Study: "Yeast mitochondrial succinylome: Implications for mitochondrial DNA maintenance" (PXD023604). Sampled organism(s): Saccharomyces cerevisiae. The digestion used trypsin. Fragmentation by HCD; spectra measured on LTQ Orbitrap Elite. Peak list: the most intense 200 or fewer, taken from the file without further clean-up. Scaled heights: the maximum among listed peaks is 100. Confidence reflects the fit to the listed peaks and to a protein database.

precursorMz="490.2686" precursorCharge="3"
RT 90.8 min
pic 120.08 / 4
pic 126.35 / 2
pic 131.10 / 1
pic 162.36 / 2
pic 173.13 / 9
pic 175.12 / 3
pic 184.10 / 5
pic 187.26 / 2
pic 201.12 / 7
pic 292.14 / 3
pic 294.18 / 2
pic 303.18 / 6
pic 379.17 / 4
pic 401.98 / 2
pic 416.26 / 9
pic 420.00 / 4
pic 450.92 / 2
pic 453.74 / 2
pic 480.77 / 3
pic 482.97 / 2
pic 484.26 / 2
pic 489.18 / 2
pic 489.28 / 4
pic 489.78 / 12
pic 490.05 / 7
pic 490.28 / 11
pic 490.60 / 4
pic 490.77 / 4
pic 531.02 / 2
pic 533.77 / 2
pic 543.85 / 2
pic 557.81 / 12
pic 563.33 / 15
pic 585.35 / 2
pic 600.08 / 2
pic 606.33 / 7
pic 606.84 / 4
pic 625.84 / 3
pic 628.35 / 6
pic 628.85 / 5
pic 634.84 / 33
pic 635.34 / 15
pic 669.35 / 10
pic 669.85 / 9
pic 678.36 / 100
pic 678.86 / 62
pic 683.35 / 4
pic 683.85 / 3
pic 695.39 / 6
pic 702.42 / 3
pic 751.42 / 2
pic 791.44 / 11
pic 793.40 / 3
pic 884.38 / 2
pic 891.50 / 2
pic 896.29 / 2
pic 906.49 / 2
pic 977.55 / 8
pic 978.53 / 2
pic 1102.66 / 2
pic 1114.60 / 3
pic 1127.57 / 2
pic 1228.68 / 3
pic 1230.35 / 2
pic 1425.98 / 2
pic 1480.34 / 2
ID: LSGPHSVK[Succinyl]FLQR
Estimated probability: 99%
Chemical formula: C66H105N19O19
Calculated monoisotopic mass: 1467.7834 Da
Error: +0.4 ppm
Intensity explained: 57%
Organism: Saccharomyces cerevisiae
Interpreted peaks: 175.12: y1 +R | 303.18: y2 +Q | 416.26: y3 +L | 563.33: y4 +F | 791.44: y5 +K[Succinyl] | 977.55: y7 +SV | 1114.60: y8 +H | 557.81: y8++ | 606.33: y9++ +P | 634.84: y10++ +G | 201.12: b2 +LS | 678.36: b7 | 453.74: b8++ +K[Succinyl] | 625.84: y10-H2O++ | 669.35: y11-H2O++ | 173.13: a2 | 484.26: parent-H2O+++ | 292.14: int GPH | 379.17: int SGPH | 120.08: imm F | 606.84: y9++ 13C | 635.34: y10++ 13C